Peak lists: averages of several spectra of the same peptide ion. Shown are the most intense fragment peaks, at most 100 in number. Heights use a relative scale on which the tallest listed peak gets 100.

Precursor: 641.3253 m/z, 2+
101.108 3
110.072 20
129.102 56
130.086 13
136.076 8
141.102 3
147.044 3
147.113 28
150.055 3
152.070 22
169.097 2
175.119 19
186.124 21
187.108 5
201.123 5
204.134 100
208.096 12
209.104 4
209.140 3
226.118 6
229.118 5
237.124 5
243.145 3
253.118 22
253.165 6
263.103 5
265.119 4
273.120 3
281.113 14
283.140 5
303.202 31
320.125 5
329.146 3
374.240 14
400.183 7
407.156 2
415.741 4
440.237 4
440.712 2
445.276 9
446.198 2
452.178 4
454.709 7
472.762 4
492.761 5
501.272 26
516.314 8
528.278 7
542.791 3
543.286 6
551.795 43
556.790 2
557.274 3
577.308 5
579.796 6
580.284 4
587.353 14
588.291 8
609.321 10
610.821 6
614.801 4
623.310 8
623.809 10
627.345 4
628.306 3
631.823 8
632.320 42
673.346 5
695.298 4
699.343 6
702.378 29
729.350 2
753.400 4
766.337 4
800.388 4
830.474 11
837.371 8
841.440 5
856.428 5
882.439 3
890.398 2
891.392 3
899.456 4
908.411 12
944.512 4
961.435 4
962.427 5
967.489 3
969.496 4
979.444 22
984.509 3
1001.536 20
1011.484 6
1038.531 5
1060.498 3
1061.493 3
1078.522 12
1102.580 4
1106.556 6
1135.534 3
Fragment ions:
imm(K): 101.11
y_1-H2O: 129.10
y_1-NH3: 130.09
imm(Y): 136.08
y_1: 147.11
a_1: 152.07
y_2-H2O: 186.12
y_2-NH3: 187.11
y_2: 204.13
NK internal: 243.15
a_2: 253.12
b_2-H2O: 263.10
TGN internal: 273.12
b_2: 281.11
y_3: 303.20
b_3-H2O: 320.13
DAAA internal: 329.15
y_4: 374.24
y_9(2+): 415.74
y_5: 445.28
b_9-NH3(2+): 446.20
b_4: 452.18
b_9(2+): 454.71
y_10(2+): 472.76
y_11-NH3(2+): 492.76
y_11(2+): 501.27
y_6: 516.31
y_12-H2O(2+): 542.79
y_12-NH3(2+): 543.29
y_12(2+): 551.80
y_7: 587.35
precursor-H2O(2+): 632.32
b_6: 695.30
y_8: 702.38
b_7: 766.34
y_9: 830.47
b_8: 837.37
b_9-H2O: 890.40
b_9: 908.41
y_10: 944.51
b_10-H2O: 961.44
b_10-NH3: 962.43
b_10: 979.44
y_11-NH3: 984.51
y_11: 1001.54
b_11-H2O: 1060.50
b_11-NH3: 1061.49
b_11: 1078.52
y_12: 1102.58
b_12: 1135.53
Proposed sequence: Y[Oxidation]TGNKDAAAAVGK (99%)
Elemental formula: C54H88N16O20 | Calculated mass: 1280.6361 Da | Bond coverage: 12 of 12 | Residues the ladder does not order: none

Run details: The sample analysed here came from Escherichia coli. For these spectra the fragmentation method was HCD.